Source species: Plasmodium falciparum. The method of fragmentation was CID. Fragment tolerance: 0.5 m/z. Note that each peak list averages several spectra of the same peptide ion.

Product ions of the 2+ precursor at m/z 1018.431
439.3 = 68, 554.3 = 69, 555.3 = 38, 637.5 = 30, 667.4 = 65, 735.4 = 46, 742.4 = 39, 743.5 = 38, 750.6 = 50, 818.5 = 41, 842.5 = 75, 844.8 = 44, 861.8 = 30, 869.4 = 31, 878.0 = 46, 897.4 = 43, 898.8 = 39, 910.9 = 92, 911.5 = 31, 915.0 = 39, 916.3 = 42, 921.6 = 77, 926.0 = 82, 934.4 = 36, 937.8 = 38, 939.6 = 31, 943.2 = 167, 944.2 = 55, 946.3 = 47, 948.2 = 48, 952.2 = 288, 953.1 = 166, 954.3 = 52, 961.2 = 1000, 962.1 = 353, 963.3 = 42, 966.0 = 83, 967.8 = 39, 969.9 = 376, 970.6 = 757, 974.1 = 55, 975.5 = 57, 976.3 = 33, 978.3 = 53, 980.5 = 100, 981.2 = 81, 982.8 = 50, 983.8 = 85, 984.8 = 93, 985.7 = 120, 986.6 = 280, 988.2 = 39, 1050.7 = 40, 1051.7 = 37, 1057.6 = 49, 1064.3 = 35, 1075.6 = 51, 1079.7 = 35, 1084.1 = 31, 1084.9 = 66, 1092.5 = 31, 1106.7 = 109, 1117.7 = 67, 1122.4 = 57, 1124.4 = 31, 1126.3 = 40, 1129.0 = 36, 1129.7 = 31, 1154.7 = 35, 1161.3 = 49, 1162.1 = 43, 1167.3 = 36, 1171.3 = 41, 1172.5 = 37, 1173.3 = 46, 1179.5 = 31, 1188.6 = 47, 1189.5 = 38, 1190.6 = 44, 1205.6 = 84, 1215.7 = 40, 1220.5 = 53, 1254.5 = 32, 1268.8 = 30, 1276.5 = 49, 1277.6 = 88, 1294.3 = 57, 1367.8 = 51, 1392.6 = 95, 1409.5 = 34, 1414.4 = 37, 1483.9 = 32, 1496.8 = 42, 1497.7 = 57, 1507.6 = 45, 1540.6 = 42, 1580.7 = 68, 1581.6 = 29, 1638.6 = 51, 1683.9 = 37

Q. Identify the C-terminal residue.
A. That is arginine (R).

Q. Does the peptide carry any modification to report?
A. Modified: yes (phosphorylation on T11).

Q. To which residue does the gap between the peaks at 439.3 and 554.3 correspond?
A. Measured gap 115.0 versus residue mass 115.0: a match to aspartate (D).

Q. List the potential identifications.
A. ESHWGYSNLNT[Phospho]IDYTR - 98%

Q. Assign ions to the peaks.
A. 961.2 b8, 969.9 parent-H3PO4^2, 962.1 b8 M+1, 943.2 b8-H2O, 554.3 y4, 439.3 y3, 667.4 y5, 944.2 b8-H2O M+1, 1276.5 y10, 1188.6 b10

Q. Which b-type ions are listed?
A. b8 and b10.

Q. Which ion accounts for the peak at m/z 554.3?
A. The ion y4 accounts for m/z 554.3: the last 4 residues (DYTR), charge 1+.